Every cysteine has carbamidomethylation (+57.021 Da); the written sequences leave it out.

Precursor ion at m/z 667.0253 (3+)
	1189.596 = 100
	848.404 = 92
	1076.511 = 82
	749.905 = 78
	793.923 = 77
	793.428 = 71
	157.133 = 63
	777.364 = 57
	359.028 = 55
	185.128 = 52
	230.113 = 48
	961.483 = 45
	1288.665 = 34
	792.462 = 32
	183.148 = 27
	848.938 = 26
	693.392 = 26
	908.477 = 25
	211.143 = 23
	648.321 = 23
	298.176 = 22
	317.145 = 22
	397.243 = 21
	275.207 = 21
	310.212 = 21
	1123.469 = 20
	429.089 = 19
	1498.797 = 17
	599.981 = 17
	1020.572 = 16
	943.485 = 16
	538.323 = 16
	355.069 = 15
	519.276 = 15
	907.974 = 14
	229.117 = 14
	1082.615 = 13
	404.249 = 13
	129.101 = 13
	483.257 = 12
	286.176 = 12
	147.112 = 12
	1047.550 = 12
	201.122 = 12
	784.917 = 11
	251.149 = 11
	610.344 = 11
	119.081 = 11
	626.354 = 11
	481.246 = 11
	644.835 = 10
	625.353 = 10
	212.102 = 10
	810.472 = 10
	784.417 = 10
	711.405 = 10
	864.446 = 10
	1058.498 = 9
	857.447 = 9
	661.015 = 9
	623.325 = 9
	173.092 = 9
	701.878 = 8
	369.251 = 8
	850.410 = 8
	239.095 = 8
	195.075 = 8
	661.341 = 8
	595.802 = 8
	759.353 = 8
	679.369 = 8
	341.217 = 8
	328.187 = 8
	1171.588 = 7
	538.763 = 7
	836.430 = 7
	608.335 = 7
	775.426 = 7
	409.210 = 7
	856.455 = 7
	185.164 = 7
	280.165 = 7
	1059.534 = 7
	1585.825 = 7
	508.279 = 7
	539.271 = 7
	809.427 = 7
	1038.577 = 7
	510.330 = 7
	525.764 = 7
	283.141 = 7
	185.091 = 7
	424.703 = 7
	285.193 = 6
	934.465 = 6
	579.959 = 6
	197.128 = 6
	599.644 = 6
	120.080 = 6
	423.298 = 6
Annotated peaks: 129.10 (y1-H2O), 147.11 (y1), 157.13 (a2), 173.09 (internal-AT), 183.15 (internal-PL-CO), 185.09 (internal-SP), 185.13 (b2), 201.12 (internal-LD-CO), 211.14 (internal-PL), 212.10 (internal-TQ-H2O), 229.12 (internal-LD), 230.11 (internal-TQ), 275.21 (y2), 280.17 (internal-SPL-H2O), 286.18 (b3), 298.18 (internal-SPL), 310.21 (internal-PLV), 317.15 (internal-TQS), 328.19 (internal-VLD), 397.24 (internal-SPLV), 404.25 (y3), 423.30 (internal-PLVL), 424.70 (y7++), 481.25 (y8++), 483.26 (b5-H2O), 519.28 (y4), 538.32 (internal-PLVLD), 538.76 (y9++), 644.84 (y11++), 648.32 (y5), 661.02 (precursor-H2O+++), 661.34 (precursor-NH3+++), 693.39 (b7-H2O), 711.41 (b7), 749.91 (y13++), 759.35 (y6-H2O), 777.36 (y6), 784.42 (y14-H2O++), 784.92 (y14-NH3++), 792.46 (b8-H2O), 793.43 (y14++), 793.92 (y14++ M+1), 810.47 (b8), 848.40 (y7), 848.94 (y15-NH3++), 857.45 (y15++), 907.97 (y16++), 908.48 (y16++ M+1), 943.49 (y17++), 961.48 (y8), 1020.57 (b10-H2O), 1038.58 (b10), 1058.50 (y9-H2O), 1076.51 (y9), 1171.59 (y10-H2O), 1189.60 (y10), 1288.67 (y11), 1498.80 (y13), 1585.83 (y14)
Rank 1: LATQSPLVLDLAEEDEKK, probability 99%
PTMs: none
Formula: C87H147N21O32
Calculated monoisotopic mass: 1998.0521 Da
Precursor mass error: +1.0 ppm
Intensity explained: 78%
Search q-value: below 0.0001
Taxon: Mycobacterium tuberculosis
Residues the ladder does not order: P6-L7

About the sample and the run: Organism: Mycobacterium tuberculosis H37Rv. Protein cleavage by trypsin. Instrument | Orbitrap Eclipse.